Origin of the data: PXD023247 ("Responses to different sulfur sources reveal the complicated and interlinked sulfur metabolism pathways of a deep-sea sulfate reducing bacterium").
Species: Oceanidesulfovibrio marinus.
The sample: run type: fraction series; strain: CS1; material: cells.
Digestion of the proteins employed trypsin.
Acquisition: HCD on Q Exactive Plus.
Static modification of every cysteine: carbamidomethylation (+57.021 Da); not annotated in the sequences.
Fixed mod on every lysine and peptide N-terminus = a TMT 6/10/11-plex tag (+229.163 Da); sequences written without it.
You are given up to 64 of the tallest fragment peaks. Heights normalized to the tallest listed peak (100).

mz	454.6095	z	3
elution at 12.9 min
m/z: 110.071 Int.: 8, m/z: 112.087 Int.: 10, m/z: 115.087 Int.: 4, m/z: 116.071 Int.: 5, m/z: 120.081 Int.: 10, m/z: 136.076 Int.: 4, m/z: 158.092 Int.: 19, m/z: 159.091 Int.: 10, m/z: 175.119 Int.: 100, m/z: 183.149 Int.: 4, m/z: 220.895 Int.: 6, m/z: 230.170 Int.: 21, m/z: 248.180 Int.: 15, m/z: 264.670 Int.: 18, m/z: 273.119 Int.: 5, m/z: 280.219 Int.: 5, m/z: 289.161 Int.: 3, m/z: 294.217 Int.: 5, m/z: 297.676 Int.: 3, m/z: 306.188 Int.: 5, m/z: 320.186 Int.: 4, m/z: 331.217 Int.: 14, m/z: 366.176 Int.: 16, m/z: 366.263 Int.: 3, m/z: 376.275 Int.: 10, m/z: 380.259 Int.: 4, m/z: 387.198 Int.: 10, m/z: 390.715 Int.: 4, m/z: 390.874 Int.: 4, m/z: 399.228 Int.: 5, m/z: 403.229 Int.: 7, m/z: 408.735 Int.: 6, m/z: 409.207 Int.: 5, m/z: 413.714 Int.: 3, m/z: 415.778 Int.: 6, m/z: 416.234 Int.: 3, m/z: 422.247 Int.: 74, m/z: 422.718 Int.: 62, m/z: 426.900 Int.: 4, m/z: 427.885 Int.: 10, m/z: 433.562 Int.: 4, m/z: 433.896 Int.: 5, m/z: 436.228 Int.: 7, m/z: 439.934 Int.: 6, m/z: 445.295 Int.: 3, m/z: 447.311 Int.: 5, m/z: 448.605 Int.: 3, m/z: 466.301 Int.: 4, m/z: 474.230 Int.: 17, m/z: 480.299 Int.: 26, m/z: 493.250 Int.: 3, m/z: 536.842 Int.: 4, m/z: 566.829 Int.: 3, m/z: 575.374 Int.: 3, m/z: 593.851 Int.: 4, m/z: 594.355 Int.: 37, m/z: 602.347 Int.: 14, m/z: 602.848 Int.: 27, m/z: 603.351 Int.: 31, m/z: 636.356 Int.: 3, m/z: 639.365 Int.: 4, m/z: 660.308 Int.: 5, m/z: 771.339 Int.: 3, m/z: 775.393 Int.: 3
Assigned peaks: {"175.119": "y1", "403.229": "y3", "775.393": "y7", "294.217": "b1^2", "380.259": "b3^2", "415.778": "b4^2", "480.299": "b5^2", "536.842": "b6^2", "594.355": "b7^2", "158.092": "y1-NH3", "273.119": "y2-NH3", "448.605": "precursor-H2O^3", "112.087": "R-NH3 immonium", "230.170": "cleaved tag"}
Likeliest peptide: KTAAEIDR
Probability correct: 98%
Elemental formula: C53[13C]8H106N14[15N]2O18 | Precursor mass error: -1.0 ppm | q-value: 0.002 | Cleavage: one end was not made by the enzyme | Order taken from the database: T2-A3